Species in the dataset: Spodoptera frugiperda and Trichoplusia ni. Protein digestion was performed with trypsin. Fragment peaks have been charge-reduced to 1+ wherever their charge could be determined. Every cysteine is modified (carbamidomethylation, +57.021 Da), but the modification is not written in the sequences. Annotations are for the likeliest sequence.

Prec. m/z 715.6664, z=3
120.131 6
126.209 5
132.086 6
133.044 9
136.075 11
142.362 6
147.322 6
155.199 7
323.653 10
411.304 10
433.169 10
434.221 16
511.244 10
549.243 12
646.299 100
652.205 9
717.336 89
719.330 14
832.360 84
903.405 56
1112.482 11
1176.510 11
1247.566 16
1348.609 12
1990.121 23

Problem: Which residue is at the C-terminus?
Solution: Residue: arginine (R).

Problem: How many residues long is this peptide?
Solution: Peptide length = 19 residues.

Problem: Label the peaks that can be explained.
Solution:
immonium C(cam)	133.04
immonium Y	136.08
y5(2+)	323.65
b4-NH3	433.17
y3	434.22
y4	549.24
y5	646.30
y6	717.34
y7	832.36
y8	903.41
b10-NH3	1112.48
y10	1176.51
y11	1247.57
y12	1348.61

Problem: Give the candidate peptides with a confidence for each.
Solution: QGYTPLHTACLADAPDCVR (confidence 99%)